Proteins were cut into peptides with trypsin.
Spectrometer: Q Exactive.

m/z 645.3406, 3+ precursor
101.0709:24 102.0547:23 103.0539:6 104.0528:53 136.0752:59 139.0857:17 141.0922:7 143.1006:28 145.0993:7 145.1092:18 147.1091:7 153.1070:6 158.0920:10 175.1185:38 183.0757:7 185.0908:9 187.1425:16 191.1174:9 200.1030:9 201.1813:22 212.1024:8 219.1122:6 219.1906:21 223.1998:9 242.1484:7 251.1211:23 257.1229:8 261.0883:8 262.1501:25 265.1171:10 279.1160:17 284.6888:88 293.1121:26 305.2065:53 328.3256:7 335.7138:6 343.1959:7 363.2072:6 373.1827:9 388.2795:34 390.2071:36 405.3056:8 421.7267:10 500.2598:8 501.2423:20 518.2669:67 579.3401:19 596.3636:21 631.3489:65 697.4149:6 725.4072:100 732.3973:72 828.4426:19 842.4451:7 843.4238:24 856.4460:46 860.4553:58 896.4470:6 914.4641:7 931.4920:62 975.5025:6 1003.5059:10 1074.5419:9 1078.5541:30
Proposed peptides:
- K[iTRAQ8plex]YEMFAQTLQQSR (50%)
- [iTRAQ8plex]-KYEMFAQTLQQSR (45%)
Observed mass: 1933.000 Da
Ions assigned for the leading candidate:
101.0709 24 imm Q
102.0547 23 imm E
103.0539 6 ?
104.0528 53 imm M
136.0752 59 imm Y
139.0857 17 ?
141.0922 7 ?
143.1006 28 ?
145.0993 7 ?
145.1092 18 ?
147.1091 7 ?
153.1070 6 ?
158.0920 10 y1-NH3+
175.1185 38 y1+
183.0757 7 ?
185.0908 9 ?
187.1425 16 ?
191.1174 9 int(FA-CO)
200.1030 9 int(AQ)
201.1813 22 ?
212.1024 8 ?
219.1122 6 int(FA)
219.1906 21 ?
223.1998 9 ?
242.1484 7 int(LQ)
251.1211 23 y4-NH3++
257.1229 8 int(QQ)
261.0883 8 int(EM)
262.1501 25 y2+
265.1171 10 int(YE-CO)
279.1160 17 int(MF)
284.6888 88 ?
293.1121 26 int(YE)
305.2065 53 ?
328.3256 7 ?
335.7138 6 ?
343.1959 7 int(QTL)
363.2072 6 b3++
373.1827 9 y3-NH3+
388.2795 34 ?
390.2071 36 y3+
405.3056 8 a1+
421.7267 10 y7-H2O++
500.2598 8 y4-H2O+
501.2423 20 y4-NH3+
518.2669 67 y4+
579.3401 19 b2-NH3+
596.3636 21 b2+
631.3489 65 y5+
697.4149 6 a3+
725.4072 100 b3+
732.3973 72 y6+
828.4426 19 ?
842.4451 7 y7-H2O+
843.4238 24 y7-NH3+
856.4460 46 b4+
860.4553 58 y7+
896.4470 6 ?
914.4641 7 y8-NH3+
931.4920 62 y8+
975.5025 6 ?
1003.5059 10 b5+
1074.5419 9 b6+
1078.5541 30 y9+